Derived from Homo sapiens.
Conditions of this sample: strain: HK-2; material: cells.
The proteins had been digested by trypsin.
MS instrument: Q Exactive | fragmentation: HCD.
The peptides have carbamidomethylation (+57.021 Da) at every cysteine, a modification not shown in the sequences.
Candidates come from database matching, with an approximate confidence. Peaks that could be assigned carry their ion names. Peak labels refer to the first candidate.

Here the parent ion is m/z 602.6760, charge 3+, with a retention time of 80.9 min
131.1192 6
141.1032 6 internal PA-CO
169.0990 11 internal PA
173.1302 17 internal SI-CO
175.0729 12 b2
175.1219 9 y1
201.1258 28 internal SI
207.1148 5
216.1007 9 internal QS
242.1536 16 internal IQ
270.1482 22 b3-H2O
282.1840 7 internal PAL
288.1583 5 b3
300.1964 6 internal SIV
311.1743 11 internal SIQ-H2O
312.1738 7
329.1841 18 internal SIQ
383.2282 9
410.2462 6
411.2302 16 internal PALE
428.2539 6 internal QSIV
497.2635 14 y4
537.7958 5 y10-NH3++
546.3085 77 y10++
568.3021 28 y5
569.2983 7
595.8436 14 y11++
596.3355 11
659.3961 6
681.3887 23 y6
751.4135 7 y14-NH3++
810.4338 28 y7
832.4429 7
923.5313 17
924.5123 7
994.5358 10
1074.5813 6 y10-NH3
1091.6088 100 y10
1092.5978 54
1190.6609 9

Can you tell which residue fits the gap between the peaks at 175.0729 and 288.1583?
The step is 113.0854; leucine or isoleucine (L/I) has residue mass 113.0841 and matches it.

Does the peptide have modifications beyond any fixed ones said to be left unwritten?
None to report.

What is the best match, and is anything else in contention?
- SSIQSIVPALEIANAHR (prob. 99%)